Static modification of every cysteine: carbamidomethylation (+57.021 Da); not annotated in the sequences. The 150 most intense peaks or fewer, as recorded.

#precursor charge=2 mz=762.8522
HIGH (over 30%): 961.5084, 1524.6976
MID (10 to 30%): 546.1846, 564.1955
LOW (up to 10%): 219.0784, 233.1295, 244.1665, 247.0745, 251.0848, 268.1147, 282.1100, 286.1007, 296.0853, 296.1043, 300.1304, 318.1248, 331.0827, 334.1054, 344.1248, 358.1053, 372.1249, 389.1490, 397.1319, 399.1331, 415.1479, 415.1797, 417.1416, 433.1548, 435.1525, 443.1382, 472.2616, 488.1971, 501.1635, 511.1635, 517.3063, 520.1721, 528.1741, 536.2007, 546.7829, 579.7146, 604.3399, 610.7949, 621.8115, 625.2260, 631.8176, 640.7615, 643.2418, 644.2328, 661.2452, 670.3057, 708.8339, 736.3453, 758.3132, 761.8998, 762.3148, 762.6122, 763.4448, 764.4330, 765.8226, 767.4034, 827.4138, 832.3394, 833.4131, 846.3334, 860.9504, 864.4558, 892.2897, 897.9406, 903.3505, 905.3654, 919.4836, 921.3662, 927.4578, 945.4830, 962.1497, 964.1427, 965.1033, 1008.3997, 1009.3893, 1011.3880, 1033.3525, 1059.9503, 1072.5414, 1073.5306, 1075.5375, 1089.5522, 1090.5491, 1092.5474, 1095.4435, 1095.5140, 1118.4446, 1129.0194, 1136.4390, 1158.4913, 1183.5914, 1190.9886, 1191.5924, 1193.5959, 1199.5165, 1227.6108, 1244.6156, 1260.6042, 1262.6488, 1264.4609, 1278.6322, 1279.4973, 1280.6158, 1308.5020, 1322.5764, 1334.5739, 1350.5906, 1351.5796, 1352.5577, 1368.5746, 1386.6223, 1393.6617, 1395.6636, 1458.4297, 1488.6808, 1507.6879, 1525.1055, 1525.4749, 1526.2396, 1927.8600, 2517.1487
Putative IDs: {"MDSTEPPYSQK[+86.0368]R": 0.90}
Mods: hydroxyisobutyrylation on K11 | Theoretical neutral mass: 1523.6926 Da | Precursor error: -1.8 ppm | Matched intensity: 87% | From protein: Elongation factor 1-alpha 1 (Eef1a1, P10126) | Location: 155-166
Peak assignments:
219.0784 → a2+
247.0745 → b2+
334.1054 → b3+
415.1797 → int. STEP
417.1416 → b4-H2O+
433.1548 → int. DSTE
435.1525 → b4+
517.3063 → y3+
536.2007 → a5+
546.1846 → b5-H2O+
564.1955 → b5+
604.3399 → y4+
643.2418 → b6-H2O+
661.2452 → b6+
767.4034 → y5+
864.4558 → y6+
903.3505 → b8-H2O+
921.3662 → b8+
961.5084 → y7+
1008.3997 → b9+
1072.5414 → y8-H2O+
1073.5306 → y8-NH3+
1090.5491 → y8+
1118.4446 → b10-H2O+
1191.5924 → y9+
1278.6322 → y10+
1350.5906 → b11+
1393.6617 → y11+
1524.6976 → precursor+

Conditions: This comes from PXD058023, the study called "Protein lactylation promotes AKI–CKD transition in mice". Organism: Mus musculus. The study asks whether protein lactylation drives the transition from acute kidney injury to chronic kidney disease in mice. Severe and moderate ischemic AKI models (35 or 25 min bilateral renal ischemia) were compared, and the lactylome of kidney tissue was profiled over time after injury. Kidney tissue ground in liquid nitrogen and lysed in 8 M urea with deacetylase inhibitors (NAM, TSA). Proteins reduced with DTT, alkylated with iodoacetamide and digested with trypsin. Lactyl-lysine peptides enriched, analysed by LC-MS/MS on a timsTOF Pro. Experimental condition: material: kidney. Proteins were digested with trypsin. MS/MS acquired on timsTOF Pro. Fragment m/z values are singly charged equivalents where a charge could be assigned, and as recorded otherwise.